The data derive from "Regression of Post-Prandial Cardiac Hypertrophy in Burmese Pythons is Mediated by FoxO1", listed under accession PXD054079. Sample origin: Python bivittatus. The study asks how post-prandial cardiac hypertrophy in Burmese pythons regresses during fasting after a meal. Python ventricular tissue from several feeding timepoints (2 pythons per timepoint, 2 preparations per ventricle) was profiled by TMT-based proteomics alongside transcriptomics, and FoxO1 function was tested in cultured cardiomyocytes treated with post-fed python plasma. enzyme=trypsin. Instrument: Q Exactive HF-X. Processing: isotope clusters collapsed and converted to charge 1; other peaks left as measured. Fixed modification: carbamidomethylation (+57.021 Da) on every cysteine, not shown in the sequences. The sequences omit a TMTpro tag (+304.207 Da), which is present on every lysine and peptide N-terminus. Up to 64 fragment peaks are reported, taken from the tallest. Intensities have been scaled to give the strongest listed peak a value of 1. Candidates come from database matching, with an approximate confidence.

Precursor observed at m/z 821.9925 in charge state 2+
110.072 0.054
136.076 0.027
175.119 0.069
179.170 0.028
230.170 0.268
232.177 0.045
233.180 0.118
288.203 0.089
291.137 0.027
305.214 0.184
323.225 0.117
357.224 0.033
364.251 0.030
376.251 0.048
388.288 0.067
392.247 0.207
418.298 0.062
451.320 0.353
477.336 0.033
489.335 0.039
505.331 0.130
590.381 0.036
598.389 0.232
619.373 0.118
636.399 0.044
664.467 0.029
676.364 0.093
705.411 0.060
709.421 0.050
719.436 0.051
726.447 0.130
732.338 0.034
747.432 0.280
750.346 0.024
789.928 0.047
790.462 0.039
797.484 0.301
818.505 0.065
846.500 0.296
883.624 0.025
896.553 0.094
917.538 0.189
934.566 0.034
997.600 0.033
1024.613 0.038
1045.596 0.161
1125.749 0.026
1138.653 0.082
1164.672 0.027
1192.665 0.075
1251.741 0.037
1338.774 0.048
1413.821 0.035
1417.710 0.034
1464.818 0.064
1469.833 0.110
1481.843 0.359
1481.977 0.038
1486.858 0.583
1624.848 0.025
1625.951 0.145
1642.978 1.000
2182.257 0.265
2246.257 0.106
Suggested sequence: SINQVAQFK, very strong, 99%
Modified residues: only the fixed ones; Molecular formula: C62[13C]14H125N15[15N]4O20; Calculated monoisotopic mass: 1641.9699 Da; Precursor mass error: +0.3 ppm; Matched intensity: 55%; Bond coverage: 8 of 8; Precursor neutral mass: 1641.970 Da; Order not fixed by the main ion series: none
Explained peaks: {"451.320": "y1", "598.389": "y2", "726.447": "y3", "797.484": "y4", "896.553": "y5", "1024.613": "y6", "1138.653": "y7", "1251.741": "y8", "392.247": "b1", "505.331": "b2", "619.373": "b3", "747.432": "b4", "846.500": "b5", "917.538": "b6", "1045.596": "b7", "1192.665": "b8", "709.421": "y3-NH3", "364.251": "a1", "477.336": "a2", "719.436": "a4", "818.505": "a5", "1164.672": "a8", "1642.978": "precursor", "305.214": "whole tag"}